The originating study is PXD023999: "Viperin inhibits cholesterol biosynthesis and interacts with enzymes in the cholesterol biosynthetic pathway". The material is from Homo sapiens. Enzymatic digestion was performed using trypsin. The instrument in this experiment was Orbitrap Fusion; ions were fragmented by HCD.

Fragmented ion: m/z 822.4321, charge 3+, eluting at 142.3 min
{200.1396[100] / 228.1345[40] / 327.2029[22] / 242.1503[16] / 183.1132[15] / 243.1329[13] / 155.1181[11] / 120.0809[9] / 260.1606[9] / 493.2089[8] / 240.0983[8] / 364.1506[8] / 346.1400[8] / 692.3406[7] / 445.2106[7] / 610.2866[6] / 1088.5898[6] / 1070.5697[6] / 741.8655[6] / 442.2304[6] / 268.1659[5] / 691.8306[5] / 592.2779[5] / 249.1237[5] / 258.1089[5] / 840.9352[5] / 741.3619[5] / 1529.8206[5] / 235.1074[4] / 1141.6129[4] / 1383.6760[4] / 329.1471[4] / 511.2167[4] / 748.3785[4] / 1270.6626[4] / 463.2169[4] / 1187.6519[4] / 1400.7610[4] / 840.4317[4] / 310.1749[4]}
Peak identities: [(260.16, "y2"), (1088.59, "y10"), (1187.65, "y11"), (1400.76, "y13"), (1529.82, "y14"), (228.13, "b2"), (327.20, "b3"), (442.23, "b4"), (242.15, "y2-H2O"), (243.13, "y2-NH3"), (1070.57, "y10-H2O"), (310.17, "b3-NH3"), (200.14, "a2"), (240.10, "int. EQ-H2O"), (249.12, "int. FT"), (258.11, "int. EQ"), (329.15, "int. AEQ"), (346.14, "int. DFT-H2O"), (364.15, "int. DFT"), (463.22, "int. VDFT"), (511.22, "int. DFTF"), (120.08, "F immonium")]
Peptide: NLVDFTFVENVVHGHILAAEQL
Estimated probability: 90%
Could also be: nothing close
Modified residues: none; Theoretical neutral mass: 2464.2751 Da; Precursor error: -0.2 ppm; Bond coverage: 8 of 21; Cleavage: one end was not made by the enzyme